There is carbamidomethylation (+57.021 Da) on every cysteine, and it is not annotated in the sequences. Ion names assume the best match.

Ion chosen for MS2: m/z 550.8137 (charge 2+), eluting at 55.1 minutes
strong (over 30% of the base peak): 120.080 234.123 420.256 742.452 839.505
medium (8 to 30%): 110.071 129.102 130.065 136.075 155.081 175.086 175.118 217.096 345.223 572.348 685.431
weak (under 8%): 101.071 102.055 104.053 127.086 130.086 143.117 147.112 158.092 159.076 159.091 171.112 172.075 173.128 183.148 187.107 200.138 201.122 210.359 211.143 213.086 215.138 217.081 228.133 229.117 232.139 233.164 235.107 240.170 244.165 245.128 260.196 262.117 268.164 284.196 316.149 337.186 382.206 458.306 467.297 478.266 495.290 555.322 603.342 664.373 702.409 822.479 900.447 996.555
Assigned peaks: 175.118 y1, 232.139 y2, 345.223 y3, 458.306 y4, 572.348 y5, 685.431 y6, 742.452 y7, 839.505 y8, 420.256 y8^2, 262.117 b2, 158.092 y1-17, 555.322 y5-17, 822.479 y8-17, 234.123 a2, 127.086 int. PG-28, 143.117 int. GI-28, 155.081 int. PG, 171.112 int. GI, 200.138 int. IN-28, 228.133 int. IN, 245.128 int. FP, 268.164 int. PGI, 284.196 int. IIG, 382.206 int. PGIN, 495.290 int. PGINI, 120.080 F immonium
Sequence: NFPGINIIGR (0.99)
Theoretical neutral mass: 1099.6138 Da; Mass error: -0.9 ppm; Precursor neutral mass: 1099.613 Da

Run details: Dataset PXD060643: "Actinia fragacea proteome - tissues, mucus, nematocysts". This one is from Actinia fragacea. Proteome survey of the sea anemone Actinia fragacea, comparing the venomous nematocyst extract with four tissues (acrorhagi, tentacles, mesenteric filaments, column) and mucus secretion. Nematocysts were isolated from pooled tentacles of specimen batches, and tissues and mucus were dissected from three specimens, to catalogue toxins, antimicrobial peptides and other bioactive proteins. Conditions of this sample: extract: SDT buffer protein extract, trypsin digest. Proteolytic enzyme: trypsin. Note that the data were acquired on Q Exactive HF with HCD fragmentation.